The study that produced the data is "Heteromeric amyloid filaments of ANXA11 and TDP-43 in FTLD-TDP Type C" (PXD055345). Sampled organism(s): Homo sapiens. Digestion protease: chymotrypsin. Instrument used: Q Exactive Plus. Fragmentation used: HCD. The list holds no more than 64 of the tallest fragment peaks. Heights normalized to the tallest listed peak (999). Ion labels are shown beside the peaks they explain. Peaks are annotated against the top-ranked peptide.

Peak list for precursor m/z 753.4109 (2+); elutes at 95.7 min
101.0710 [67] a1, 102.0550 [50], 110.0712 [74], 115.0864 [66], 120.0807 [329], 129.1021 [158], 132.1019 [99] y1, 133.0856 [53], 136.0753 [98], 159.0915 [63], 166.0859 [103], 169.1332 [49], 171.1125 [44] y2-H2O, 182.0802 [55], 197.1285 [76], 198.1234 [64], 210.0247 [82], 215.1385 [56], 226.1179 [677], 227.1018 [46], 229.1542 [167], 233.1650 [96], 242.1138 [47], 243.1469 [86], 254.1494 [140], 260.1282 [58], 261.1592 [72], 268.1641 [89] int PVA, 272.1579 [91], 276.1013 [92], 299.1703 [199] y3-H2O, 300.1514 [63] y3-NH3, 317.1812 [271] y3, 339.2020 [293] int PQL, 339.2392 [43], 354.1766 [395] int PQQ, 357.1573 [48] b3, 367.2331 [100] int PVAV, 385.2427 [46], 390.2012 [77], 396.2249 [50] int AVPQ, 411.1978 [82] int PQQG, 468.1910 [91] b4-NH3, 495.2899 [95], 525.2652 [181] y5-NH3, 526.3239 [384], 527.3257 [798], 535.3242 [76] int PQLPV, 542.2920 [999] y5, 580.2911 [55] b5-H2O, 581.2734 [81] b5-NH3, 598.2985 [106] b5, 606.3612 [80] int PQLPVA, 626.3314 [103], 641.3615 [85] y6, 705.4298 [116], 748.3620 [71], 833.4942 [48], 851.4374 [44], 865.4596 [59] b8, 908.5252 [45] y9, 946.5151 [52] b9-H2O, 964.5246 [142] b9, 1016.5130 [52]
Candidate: QMPQLPVAVPQQGL (fairly high, 90%)
Elemental formula: C67H112N18O19S
Error: +0.0 ppm
Intensity explained: 44%
Species: Homo sapiens
Order not shown by the fragments: Q1-P3, Q4-L5, P6-A8, P10-Q11, Q12-G13